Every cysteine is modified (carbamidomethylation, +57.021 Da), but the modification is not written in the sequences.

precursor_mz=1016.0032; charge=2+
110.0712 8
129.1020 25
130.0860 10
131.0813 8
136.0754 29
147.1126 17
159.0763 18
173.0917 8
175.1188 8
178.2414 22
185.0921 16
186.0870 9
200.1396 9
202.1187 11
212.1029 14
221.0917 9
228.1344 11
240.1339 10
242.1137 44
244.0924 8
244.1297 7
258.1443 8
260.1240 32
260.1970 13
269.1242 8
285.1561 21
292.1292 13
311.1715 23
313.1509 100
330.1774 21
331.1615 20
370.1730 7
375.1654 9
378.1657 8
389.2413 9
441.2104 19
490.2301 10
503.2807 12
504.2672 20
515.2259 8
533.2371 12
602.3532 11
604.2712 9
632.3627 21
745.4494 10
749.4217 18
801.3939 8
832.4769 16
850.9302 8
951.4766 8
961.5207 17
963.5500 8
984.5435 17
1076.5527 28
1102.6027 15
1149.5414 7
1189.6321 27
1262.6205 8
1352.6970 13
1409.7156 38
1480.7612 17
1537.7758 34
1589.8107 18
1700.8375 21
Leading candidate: SATAYGAGYIDESLKDLEK
P(correct): 0.99
Error: +3.7 ppm; Bonds covered: 16 of 18; Protein's organism: Prevotella intermedia; Precursor neutral mass: 2029.992 Da
Peak identities: [(129.1020, "y1-18"), (130.0860, "y1-17"), (131.0813, "a2"), (136.0754, "immonium Y"), (147.1126, "y1"), (159.0763, "b2"), (173.0917, "int AT"), (186.0870, "int GAG"), (221.0917, "int YG"), (242.1137, "b3-18"), (244.1297, "int KD"), (258.1443, "y2-18"), (260.1240, "b3"), (292.1292, "int AYG"), (313.1509, "b4-18"), (331.1615, "b4"), (389.2413, "y3"), (504.2672, "y4"), (533.2371, "b6-18"), (604.2712, "b7-18"), (632.3627, "y5"), (745.4494, "y6"), (832.4769, "y7"), (850.9302, "y15(2+)"), (961.5207, "y8"), (1076.5527, "y9"), (1189.6321, "y10"), (1352.6970, "y11"), (1409.7156, "y12"), (1480.7612, "y13"), (1537.7758, "y14"), (1700.8375, "y15")]

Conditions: Sample source (organism): Prevotella intermedia ATCC 25611 = DSM 20706. The sample was digested using trypsin. Note that the instrument was Orbitrap Fusion Lumos.